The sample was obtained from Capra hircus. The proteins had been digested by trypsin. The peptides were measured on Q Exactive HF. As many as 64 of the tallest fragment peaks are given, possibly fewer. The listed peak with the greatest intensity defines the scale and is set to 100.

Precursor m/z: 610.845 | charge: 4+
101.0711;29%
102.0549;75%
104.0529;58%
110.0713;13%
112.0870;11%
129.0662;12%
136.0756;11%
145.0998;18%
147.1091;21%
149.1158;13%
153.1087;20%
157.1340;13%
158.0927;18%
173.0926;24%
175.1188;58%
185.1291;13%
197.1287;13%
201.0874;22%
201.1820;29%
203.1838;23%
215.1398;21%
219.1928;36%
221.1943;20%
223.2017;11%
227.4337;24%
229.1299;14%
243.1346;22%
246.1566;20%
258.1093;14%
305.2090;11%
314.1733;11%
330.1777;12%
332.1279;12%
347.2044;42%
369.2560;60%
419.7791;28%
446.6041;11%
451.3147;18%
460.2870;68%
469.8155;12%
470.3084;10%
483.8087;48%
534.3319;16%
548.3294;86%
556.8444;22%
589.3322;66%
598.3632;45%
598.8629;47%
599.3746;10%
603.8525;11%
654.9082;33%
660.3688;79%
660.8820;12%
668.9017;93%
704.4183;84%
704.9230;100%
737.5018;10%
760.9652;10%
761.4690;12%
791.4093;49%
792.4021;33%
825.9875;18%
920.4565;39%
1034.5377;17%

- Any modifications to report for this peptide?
  Yes. What should be reported: an iTRAQ 8-plex tag on the N-terminus and an iTRAQ 8-plex tag on K1.

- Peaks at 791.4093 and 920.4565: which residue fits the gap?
  Between the peaks lies a gap of 129.0472, matching glutamate (E), for which the residue mass is 129.0426.

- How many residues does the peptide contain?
  16 residues long.

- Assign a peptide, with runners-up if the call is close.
  1. [+304.2054]-K[+304.2054]TQEQLALEMAELTAR: 99%

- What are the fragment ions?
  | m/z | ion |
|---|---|
| 101.0711 | Q immonium |
| 102.0549 | E immonium |
| 104.0529 | M immonium |
| 112.0870 | R-NH3 immonium |
| 157.1340 | internal LA-CO |
| 158.0927 | y1-NH3 |
| 173.0926 | internal TA |
| 175.1188 | y1 |
| 185.1291 | internal LA |
| 197.1287 | internal LT-H2O |
| 201.0874 | internal AE |
| 215.1398 | internal LT |
| 229.1299 | y2-NH3 |
| 243.1346 | internal LE |
| 246.1566 | y2 |
| 258.1093 | internal QE |
| 314.1733 | internal ALE |
| 330.1777 | y3-NH3 |
| 332.1279 | internal EMA |
| 347.2044 | y3 |
| 369.2560 | b1++ |
| 419.7791 | b2++ |
| 460.2870 | y4 |
| 483.8087 | b3++ |
| 548.3294 | b4++ |
| 589.3322 | y5 |
| 603.8525 | b5-NH3++ |
| 660.3688 | y6 |
| 668.9017 | b6++ |
| 704.4183 | b7++ |
| 704.9230 | b7++ isotope |
| 737.5018 | b1 |
| 760.9652 | b8++ |
| 761.4690 | b8++ isotope |
| 791.4093 | y7 |
| 920.4565 | y8 |

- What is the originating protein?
  Moesin (MSN, A0A452EEE2), residues 501 to 516.

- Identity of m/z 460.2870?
  The identity of the m/z 460.2870 peak is y4: the last 4 residues (LTAR), charge 1+.

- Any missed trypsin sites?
  1, located after K1.